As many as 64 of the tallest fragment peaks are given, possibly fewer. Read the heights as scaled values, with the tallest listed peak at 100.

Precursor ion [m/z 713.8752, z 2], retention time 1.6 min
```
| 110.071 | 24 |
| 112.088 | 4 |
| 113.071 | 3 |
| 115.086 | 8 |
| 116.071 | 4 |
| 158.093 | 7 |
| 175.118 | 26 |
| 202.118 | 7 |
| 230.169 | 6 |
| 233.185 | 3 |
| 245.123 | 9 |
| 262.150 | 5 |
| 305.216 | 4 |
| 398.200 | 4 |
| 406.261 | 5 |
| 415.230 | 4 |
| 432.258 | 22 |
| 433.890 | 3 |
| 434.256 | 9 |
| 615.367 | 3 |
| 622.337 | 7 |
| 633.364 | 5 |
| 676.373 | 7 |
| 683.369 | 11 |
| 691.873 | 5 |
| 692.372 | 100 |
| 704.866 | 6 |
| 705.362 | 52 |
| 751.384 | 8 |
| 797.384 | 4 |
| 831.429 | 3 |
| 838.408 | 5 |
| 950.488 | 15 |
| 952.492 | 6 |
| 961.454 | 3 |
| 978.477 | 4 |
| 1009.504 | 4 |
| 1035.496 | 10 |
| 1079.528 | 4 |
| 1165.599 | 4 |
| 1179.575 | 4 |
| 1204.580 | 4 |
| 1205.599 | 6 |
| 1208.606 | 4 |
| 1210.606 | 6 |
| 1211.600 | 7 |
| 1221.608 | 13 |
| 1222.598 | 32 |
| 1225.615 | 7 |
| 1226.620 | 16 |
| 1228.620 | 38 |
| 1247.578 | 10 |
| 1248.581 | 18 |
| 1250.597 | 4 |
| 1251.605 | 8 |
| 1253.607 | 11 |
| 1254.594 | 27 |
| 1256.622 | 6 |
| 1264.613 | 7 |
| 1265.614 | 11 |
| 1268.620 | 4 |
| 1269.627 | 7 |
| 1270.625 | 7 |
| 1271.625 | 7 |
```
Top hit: [TMTpro]-ETSESR[Deamidated]GISR, good
Mods: a TMTpro tag on the N-terminus and citrullination on R6; Calculated mass: 1425.7384 Da; Intensity explained: 29%; Bond coverage: 7 of 9; Source protein: Band 4.1-like protein 2 (EPB41L2, O43491); Location: 67-76; Protein's organism: Homo sapiens; Precursor neutral mass: 1425.736 Da
Matched peaks:
y1+ 175.118
y2+ 262.150
y4+ 432.258
y6+ 676.373
b1+ 434.256
b3+ 622.337
b4+ 751.384
b5+ 838.408
b8+ 1165.599
y1-NH3+ 158.093
y2-NH3+ 245.123
y4-NH3+ 415.230
b6-NH3+ 978.477
b7-NH3+ 1035.496
a1+ 406.261
prec-H2O++ 704.866
prec-NH3++ 705.362
imm R-NH3 112.088
whole tag 305.216

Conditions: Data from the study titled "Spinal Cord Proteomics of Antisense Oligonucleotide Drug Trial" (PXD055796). Sample: Homo sapiens. Recorded for this sample: run type: fraction series; material: spinal cord tissue; extract: high-pH reversed-phase peptide fraction; fraction: 23. Cleaved with trypsin. Instrument: Orbitrap Astral (fragmentation by HCD).